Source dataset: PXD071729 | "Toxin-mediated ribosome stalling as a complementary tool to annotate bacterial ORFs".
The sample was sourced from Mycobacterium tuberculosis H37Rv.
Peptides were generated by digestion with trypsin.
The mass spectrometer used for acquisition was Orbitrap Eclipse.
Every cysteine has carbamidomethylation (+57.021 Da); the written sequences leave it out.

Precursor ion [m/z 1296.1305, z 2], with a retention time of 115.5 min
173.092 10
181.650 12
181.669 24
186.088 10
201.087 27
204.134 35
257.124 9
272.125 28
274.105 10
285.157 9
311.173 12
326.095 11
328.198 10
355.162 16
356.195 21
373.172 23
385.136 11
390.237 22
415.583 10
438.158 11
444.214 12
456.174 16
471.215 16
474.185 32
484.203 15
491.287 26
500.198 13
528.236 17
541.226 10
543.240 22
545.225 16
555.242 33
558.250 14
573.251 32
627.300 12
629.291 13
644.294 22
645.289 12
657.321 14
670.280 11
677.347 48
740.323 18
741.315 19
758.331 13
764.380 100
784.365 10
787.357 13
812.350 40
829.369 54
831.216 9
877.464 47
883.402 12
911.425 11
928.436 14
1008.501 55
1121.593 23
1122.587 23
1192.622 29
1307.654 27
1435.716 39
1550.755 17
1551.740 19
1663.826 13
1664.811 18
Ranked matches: {"AEASDVANAVLDGADALMLSGETSVGK": "almost certain, 99%"}
Modifications: none; Backbone bonds with an ion: 20 of 26; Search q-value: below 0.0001; Source protein: Pyruvate kinase (pyk, P9WKE5); Measured neutral mass: 2590.246 Da; Order not shown by the fragments: A1-E2, S4-D5, G13-A14, G21-E22, S24-V25, G26-K27
Peaks accounted for:
173.092 10 a2
181.650 12 unassigned
181.669 24 unassigned
186.088 10 AN internal
201.087 27 b2
204.134 35 y2
257.124 9 ANA internal
272.125 28 b3
274.105 10 ASD internal
285.157 9 VAN internal
311.173 12 unassigned
326.095 11 unassigned
328.198 10 unassigned
355.162 16 unassigned
356.195 21 VANA internal
373.172 23 ASDV internal
385.136 11 unassigned
390.237 22 y4
415.583 10 unassigned
438.158 11 unassigned
444.214 12 unassigned
456.174 16 b5-H2O
471.215 16 unassigned
474.185 32 b5
484.203 15 unassigned
491.287 26 y5
500.198 13 unassigned
528.236 17 unassigned
541.226 10 unassigned
543.240 22 unassigned
545.225 16 unassigned
555.242 33 b6-H2O
558.250 14 unassigned
573.251 32 b6
627.300 12 unassigned
629.291 13 unassigned
644.294 22 b7
645.289 12 unassigned
657.321 14 unassigned
670.280 11 unassigned
677.347 48 y7
740.323 18 b8-H2O
741.315 19 b8-NH3
758.331 13 b8
764.380 100 y8
784.365 10 unassigned
787.357 13 unassigned
812.350 40 b9-NH3
829.369 54 b9
831.216 9 unassigned
877.464 47 y9
883.402 12 unassigned
911.425 11 b10-NH3
928.436 14 b10
1008.501 55 y10
1121.593 23 y11
1122.587 23 y11 isotope
1192.622 29 y12
1307.654 27 y13
1435.716 39 y15
1550.755 17 y16
1551.740 19 unassigned
1663.826 13 y17
1664.811 18 unassigned